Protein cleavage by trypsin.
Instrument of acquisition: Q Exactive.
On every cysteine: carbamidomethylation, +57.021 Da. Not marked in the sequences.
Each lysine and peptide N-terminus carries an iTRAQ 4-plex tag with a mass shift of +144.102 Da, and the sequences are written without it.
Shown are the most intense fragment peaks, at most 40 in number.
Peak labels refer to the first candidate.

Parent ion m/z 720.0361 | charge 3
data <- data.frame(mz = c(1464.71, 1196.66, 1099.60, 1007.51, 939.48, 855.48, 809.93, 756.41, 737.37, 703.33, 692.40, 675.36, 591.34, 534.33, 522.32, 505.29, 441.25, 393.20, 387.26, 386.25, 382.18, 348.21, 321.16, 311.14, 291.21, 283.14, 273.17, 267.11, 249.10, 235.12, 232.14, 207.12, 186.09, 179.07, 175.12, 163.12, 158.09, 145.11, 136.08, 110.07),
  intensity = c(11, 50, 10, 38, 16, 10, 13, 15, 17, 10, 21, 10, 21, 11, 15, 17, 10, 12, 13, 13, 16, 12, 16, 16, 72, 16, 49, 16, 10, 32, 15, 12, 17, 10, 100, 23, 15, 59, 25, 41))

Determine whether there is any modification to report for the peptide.
Negative.

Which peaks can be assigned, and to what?
y(1)+ = 175.12; whole tag = 145.11; y(10)+ = 1196.66; imm H = 110.07; imm Y = 136.08; b(11)++ = 737.37; y(4)-NH3+ = 505.29; y(6)+ = 756.41; y(4)+ = 522.32; y(1)-NH3+ = 158.09; y(13)++ = 809.93; int PHL = 348.21; b(2)-H2O+ = 393.20; y(9)+ = 1099.60; int PPFV = 441.25; y(7)+ = 855.48

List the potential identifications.
HEEHERPPFVAYPHLR
Confidence: 99%
Other possibilities: none found

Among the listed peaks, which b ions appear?
b11.